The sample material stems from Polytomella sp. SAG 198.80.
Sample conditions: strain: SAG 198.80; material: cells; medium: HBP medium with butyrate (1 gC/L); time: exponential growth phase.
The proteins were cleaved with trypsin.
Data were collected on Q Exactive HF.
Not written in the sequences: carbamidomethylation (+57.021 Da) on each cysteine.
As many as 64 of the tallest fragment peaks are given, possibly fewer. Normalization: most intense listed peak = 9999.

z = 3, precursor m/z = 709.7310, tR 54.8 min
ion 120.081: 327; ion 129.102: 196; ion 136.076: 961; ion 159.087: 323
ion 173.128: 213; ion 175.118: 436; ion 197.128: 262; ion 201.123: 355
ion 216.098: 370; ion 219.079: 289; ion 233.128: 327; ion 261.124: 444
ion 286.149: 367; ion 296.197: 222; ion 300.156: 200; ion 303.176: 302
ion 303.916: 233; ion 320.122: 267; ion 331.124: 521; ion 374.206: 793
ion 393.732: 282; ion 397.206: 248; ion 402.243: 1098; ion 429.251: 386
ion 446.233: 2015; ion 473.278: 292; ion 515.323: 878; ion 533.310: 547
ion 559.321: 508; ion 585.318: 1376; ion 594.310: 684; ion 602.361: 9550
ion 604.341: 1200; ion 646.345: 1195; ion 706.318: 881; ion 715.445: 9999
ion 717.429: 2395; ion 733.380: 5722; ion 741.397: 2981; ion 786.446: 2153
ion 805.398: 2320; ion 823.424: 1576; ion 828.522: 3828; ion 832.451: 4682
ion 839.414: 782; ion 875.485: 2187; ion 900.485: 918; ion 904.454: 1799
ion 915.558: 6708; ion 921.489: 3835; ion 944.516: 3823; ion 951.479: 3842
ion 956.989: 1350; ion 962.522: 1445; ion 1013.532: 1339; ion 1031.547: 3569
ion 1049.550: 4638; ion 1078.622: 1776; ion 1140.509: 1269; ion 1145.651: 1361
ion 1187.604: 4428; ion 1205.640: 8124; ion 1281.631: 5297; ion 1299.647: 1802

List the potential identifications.
KGYLAALSASSYSLISLVQR
Reliability: 99%
Also possible: n/a

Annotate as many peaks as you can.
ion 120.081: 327 ?; ion 129.102: 196 ?; ion 136.076: 961 imm. Y; ion 159.087: 323 ?
ion 173.128: 213 LS-CO internal; ion 175.118: 436 y1; ion 197.128: 262 ?; ion 201.123: 355 LS internal
ion 216.098: 370 ?; ion 219.079: 289 ?; ion 233.128: 327 ?; ion 261.124: 444 ?
ion 286.149: 367 y2-NH3; ion 296.197: 222 ?; ion 300.156: 200 ?; ion 303.176: 302 y2
ion 303.916: 233 ?; ion 320.122: 267 ?; ion 331.124: 521 ?; ion 374.206: 793 ?
ion 393.732: 282 b8-H2O(2+); ion 397.206: 248 ?; ion 402.243: 1098 y3; ion 429.251: 386 b9-H2O(2+)
ion 446.233: 2015 ?; ion 473.278: 292 ?; ion 515.323: 878 y4; ion 533.310: 547 b5
ion 559.321: 508 ?; ion 585.318: 1376 ?; ion 594.310: 684 ?; ion 602.361: 9550 y5
ion 604.341: 1200 b6; ion 646.345: 1195 ?; ion 706.318: 881 ?; ion 715.445: 9999 y6
ion 717.429: 2395 b7; ion 733.380: 5722 ?; ion 741.397: 2981 ?; ion 786.446: 2153 b8-H2O
ion 805.398: 2320 ?; ion 823.424: 1576 ?; ion 828.522: 3828 y7; ion 832.451: 4682 ?
ion 839.414: 782 ?; ion 875.485: 2187 b9; ion 900.485: 918 ?; ion 904.454: 1799 ?
ion 915.558: 6708 y8; ion 921.489: 3835 ?; ion 944.516: 3823 b10-H2O; ion 951.479: 3842 ?
ion 956.989: 1350 ?; ion 962.522: 1445 b10; ion 1013.532: 1339 ?; ion 1031.547: 3569 b11-H2O
ion 1049.550: 4638 b11; ion 1078.622: 1776 y9; ion 1140.509: 1269 ?; ion 1145.651: 1361 ?
ion 1187.604: 4428 ?; ion 1205.640: 8124 ?; ion 1281.631: 5297 b13-H2O; ion 1299.647: 1802 b13

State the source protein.
Enoyl-ACP reductase (PPAR00522_LOCUS22069, A0A7S0VLZ7, Polytomella parva), residues 221 to 240 (not unique: other genes encoding it, 1).

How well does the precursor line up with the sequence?
With a calculated m/z of 709.7318, the error comes to -1.1 ppm.